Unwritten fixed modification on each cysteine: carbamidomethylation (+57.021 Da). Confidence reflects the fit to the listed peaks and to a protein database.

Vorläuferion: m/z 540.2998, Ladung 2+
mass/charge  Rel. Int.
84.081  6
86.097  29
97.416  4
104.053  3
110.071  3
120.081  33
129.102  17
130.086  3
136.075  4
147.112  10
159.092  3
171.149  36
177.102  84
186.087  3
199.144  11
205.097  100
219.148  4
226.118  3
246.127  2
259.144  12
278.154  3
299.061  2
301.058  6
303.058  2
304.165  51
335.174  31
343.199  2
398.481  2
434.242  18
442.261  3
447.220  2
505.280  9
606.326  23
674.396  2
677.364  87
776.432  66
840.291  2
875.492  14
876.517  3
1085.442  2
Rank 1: GFVVATAVGMK
Certainty: 99%
Mods: none; Calculated mass: 1078.5845 Da; Explained intensity: 86%; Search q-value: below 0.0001; Protein match: Adenine phosphoribosyltransferase (apt, A0A060HL96); Stretches of unproven order: G1-F2
Peaks accounted for: 205.097: b(2); 677.364: y(7); 177.102: a(2); 776.432: y(8); 304.165: b(3); 171.149: int VV-CO; 120.081: imm F; 335.174: y(3); 606.326: y(6); 434.242: y(4); 129.102: y(1)-H2O; 875.492: y(9); 199.144: int VV; 147.112: y(1); 505.280: y(5); 84.081: imm K-NH3; 278.154: y(2); 130.086: y(1)-NH3; 104.053: imm M; 343.199: int VATA

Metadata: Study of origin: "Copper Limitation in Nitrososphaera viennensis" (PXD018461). Sample from Nitrososphaera viennensis EN76. Sample details: strain: EN76; material: cells; treatment: copper limitation (TETA chelator); time: 13 days; extract: TRIzol protein extract. Protein cleavage by trypsin. Mass spectrometer used: Q Exactive Plus. Multiply charged fragments may be listed at their singly charged m/z, since the data were charge-deconvoluted.